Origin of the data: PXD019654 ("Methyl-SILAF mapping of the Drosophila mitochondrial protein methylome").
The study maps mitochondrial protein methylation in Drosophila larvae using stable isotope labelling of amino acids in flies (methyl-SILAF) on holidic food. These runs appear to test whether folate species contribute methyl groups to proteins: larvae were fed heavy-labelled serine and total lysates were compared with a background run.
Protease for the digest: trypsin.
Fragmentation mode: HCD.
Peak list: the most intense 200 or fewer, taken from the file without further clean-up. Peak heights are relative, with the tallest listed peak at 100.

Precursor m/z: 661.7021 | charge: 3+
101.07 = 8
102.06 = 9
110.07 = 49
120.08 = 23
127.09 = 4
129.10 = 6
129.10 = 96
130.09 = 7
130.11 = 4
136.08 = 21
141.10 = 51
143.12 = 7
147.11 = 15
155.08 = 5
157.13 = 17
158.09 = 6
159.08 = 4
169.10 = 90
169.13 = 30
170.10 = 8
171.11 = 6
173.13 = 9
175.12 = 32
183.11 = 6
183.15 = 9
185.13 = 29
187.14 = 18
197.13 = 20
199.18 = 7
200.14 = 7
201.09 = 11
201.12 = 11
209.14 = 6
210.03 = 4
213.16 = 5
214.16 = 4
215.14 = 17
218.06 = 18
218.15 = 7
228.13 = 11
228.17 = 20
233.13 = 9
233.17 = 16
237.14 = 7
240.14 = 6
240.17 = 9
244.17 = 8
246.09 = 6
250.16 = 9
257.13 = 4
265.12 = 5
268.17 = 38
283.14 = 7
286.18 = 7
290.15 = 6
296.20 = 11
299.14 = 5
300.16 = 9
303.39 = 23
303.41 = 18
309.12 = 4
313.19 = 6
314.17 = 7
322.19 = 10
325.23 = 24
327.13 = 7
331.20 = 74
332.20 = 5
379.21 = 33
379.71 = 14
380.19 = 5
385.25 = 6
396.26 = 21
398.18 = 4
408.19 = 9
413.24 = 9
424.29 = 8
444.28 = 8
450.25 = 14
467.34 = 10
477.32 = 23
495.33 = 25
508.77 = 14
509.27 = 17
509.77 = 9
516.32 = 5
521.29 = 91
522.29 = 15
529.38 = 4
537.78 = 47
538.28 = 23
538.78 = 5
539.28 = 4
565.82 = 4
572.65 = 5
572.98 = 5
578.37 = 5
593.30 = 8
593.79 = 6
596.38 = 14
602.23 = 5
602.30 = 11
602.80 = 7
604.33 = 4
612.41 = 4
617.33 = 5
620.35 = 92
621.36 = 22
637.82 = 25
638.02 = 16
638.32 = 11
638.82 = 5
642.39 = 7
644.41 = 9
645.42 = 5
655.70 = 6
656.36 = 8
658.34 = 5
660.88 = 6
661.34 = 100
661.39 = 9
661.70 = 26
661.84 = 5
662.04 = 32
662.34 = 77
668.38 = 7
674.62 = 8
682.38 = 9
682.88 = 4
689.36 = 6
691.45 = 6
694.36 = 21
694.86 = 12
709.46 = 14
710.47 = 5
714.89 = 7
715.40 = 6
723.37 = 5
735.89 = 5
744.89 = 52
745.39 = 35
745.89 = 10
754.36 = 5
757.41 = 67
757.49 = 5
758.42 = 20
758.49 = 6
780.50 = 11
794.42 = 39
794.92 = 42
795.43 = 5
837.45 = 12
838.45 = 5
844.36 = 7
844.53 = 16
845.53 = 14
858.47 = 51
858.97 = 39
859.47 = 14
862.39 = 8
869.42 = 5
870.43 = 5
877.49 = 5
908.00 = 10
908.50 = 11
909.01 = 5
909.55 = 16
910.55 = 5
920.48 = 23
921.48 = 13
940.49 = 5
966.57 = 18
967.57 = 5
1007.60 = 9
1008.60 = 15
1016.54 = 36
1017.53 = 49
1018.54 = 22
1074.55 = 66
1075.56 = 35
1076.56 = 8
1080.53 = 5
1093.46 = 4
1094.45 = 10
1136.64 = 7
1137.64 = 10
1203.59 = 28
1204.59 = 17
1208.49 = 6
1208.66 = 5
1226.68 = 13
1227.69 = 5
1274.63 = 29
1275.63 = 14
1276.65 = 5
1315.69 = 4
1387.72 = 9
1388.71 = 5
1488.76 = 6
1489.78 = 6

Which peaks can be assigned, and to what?
y1 +R: 175.12
y2 +F: 322.19
y3 +Q: 450.25
y4 +A: 521.29
y5 +V: 620.35
y6 +H: 757.41
y6²⁺: 379.21
y7 +Y: 920.48
y8 +P: 1017.53
y8²⁺: 509.27
y9 +G: 1074.55
y9²⁺: 537.78
y10 +E: 1203.59
y10²⁺: 602.30
y11 +A: 1274.63
y11²⁺: 637.82
y12 +L: 1387.72
y12²⁺: 694.36
y13 +T: 1488.76
y13²⁺: 744.89
y14²⁺ +V: 794.42
y15²⁺ +K: 858.47
y15³⁺: 572.65
y16²⁺ +V: 908.00
y17³⁺ +P: 638.02
b2 +AP: 169.10
b3 +V: 268.17
b4 +K: 396.26
b5 +V: 495.33
b6 +T: 596.38
b7 +L: 709.46
b8 +A: 780.50
b9 +E: 909.55
b10 +G: 966.57
b12 +PY: 1226.68
b13²⁺ +H: 682.38
y1-NH3: 158.09
y10-H2O²⁺: 593.30
y13-H2O²⁺: 735.89
b3-H2O: 250.16
b5-H2O: 477.32
b6-H2O: 578.37
b7-H2O: 691.45
a2: 141.10
a3: 240.17
a5: 467.34
p-H2O³⁺: 655.70
p³⁺: 661.70
int(GP-CO): 127.09
int(VA-CO): 143.12
int(GP): 155.08
int(LA-CO): 157.13
int(PV-CO): 169.13
int(VA): 171.11
int(VT-CO): 173.13
int(VT-H2O): 183.11
int(LA): 185.13
int(TL-CO): 187.14
int(PV): 197.13
int(AE): 201.09
int(VT): 201.12
int(HV-CO): 209.14
int(TL): 215.14
int(VK): 228.17
int(HV): 237.14
int(TLA): 286.18
int(LAE): 314.17
int(PVK): 325.23
int(VTLA): 385.25
int(PVKV): 424.29
immonium Q: 101.07
immonium E: 102.06
immonium H: 110.07
immonium F: 120.08
immonium Y: 136.08
b2 iso1: 170.10
y6²⁺ iso1: 379.71
y8²⁺ iso1: 509.77
y4 iso1: 522.29
y9²⁺ iso1: 538.28
y9²⁺ iso2: 538.78
y9²⁺ iso3: 539.28
y15³⁺ iso1: 572.98
y10-H2O²⁺ iso1: 593.79
y10²⁺ iso1: 602.80
y5 iso1: 621.36
y11²⁺ iso1: 638.32
y11²⁺ iso2: 638.82
p³⁺ iso1: 662.04
b13²⁺ iso1: 682.88
y12²⁺ iso1: 694.86
b7 iso1: 710.47
y13²⁺ iso1: 745.39
y13²⁺ iso2: 745.89
y6 iso1: 758.42
y14²⁺ iso1: 794.92
y14²⁺ iso2: 795.43
y15²⁺ iso1: 858.97
y15²⁺ iso2: 859.47
y16²⁺ iso1: 908.50
y16²⁺ iso2: 909.01
b9 iso1: 910.55
y7 iso1: 921.48
b10 iso1: 967.57
y8 iso1: 1018.54
y9 iso1: 1075.56
y9 iso2: 1076.56
y10 iso1: 1204.59
b12 iso1: 1227.69
y11 iso1: 1275.63
y13 iso1: 1489.78

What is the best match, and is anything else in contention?
APVKVTLAEGPYHVAQFR
P(correct): 99%
Looks chimeric with: QGASVILADLPSSKGNEVAK/3 at m/z 662.03, with y1 147.11, y2 218.15, b3 257.13, y6 617.33, y10 1016.54, y13 1315.69